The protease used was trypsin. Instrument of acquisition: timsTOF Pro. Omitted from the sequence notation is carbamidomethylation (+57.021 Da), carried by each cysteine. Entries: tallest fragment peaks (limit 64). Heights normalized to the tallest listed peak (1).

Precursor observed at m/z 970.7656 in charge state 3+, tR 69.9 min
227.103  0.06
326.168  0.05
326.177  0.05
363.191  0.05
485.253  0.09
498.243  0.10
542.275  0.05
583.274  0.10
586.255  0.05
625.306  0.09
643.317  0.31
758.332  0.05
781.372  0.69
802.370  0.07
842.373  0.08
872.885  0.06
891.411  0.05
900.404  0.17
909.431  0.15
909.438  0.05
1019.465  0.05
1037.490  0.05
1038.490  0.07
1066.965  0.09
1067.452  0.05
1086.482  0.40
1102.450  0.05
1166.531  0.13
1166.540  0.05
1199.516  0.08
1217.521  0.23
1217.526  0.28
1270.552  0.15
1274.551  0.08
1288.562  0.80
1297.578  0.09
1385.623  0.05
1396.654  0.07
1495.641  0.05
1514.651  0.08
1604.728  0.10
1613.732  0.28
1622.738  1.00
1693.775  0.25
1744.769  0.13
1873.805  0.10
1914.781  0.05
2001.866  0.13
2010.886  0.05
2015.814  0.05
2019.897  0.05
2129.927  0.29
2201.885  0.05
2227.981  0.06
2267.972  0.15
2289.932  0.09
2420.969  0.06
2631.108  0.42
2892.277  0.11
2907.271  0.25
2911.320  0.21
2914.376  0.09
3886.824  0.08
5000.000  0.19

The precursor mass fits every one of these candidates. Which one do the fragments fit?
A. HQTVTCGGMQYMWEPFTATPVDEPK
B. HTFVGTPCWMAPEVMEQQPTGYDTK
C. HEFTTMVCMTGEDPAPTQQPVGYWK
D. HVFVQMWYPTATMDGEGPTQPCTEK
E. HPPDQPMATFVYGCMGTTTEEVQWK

HTFVGTPCWMAPEVMEQQPTGYDTK, option B. b and y ions matched in the spectrum: 0 for A, 28 for B, 0 for C, 0 for D and 0 for E.

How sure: very strong, 99%
Fragment annotation: 227.103 internal PE, 363.191 y3, 485.253 b4, 542.275 b5, 583.274 y5, 586.255 internal PEVME, 625.306 b6-H2O, 643.317 b6, 781.372 y7, 842.373 y22^3, 872.885 b15^2, 891.411 y8-H2O, 900.404 b8, 909.431 y8, 1037.490 y9, 1086.482 b9, 1166.531 y10, 1199.516 b10-H2O, 1217.521 b10, 1270.552 b11-H2O, 1274.551 b22^2, 1288.562 b11, 1297.578 y11, 1385.623 b12, 1396.654 y12, 1514.651 b13, 1604.728 y14-H2O, 1613.732 b14, 1622.738 y14, 1693.775 y15, 1744.769 b15, 1873.805 b16, 2001.866 b17, 2010.886 y17, 2129.927 b18, 2267.972 y19